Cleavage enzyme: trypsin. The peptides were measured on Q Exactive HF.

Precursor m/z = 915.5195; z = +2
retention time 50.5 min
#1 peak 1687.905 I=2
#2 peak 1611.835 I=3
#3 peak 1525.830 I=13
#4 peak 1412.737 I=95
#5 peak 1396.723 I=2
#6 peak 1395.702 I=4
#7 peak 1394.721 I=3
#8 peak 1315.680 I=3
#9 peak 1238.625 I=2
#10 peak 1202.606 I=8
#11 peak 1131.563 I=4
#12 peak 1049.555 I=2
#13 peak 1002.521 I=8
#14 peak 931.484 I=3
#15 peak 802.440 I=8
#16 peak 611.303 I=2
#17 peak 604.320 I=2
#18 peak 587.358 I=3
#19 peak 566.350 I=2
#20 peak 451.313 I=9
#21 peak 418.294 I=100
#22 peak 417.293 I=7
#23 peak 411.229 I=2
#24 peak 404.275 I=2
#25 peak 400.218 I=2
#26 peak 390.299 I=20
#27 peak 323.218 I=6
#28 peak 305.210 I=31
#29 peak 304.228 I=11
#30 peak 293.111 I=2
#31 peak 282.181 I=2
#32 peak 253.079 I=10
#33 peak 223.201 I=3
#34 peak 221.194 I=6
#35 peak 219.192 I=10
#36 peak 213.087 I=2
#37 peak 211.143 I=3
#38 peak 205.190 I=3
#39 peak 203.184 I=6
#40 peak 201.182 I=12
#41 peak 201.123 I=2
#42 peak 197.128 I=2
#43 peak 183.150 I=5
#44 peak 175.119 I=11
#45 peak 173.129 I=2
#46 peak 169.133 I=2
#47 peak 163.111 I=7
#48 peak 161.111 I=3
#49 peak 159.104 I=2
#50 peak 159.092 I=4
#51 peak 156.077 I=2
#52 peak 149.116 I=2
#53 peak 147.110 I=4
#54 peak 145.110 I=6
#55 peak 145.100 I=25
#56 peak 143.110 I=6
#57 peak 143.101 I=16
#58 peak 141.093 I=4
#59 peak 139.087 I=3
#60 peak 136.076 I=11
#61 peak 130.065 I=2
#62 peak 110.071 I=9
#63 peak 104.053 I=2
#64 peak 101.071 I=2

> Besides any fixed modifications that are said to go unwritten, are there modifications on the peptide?
Yes, report an iTRAQ 8-plex tag on the N-terminus.

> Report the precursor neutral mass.
By the relation M = (m/z − 1.00728) × 2, M is 1829.024 Da.

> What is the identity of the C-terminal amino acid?
R, that is, arginine.

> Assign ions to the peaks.
175.12 -> y1 +R; 802.44 -> y7; 931.48 -> y8 +E; 1002.52 -> y9 +A; 1131.56 -> y10 +E; 1202.61 -> y11 +A; 1315.68 -> y12 +L; 1412.74 -> y13 +P; 418.29 -> b1 +(itraq8)-I; 400.22 -> y3-NH3; 1394.72 -> y13-H2O; 1395.70 -> y13-NH3; 390.30 -> a1; 183.15 -> int. PL-CO; 211.14 -> int. PL; 282.18 -> int. PLA; 611.30 -> int. PLAEAE; 101.07 -> immonium Q; 305.21 -> intact tag

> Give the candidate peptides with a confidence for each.
(itraq8)-IPLAEAESQGLLER (very high)

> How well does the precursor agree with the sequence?
With a calculated m/z of 915.5173, the error comes to +2.4 ppm.

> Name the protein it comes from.
P3 protein (C7M84_021786, A0A423S945), residues 97 to 110.

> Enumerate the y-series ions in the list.
y1, y7, y8, y9, y10, y11, y12 and y13.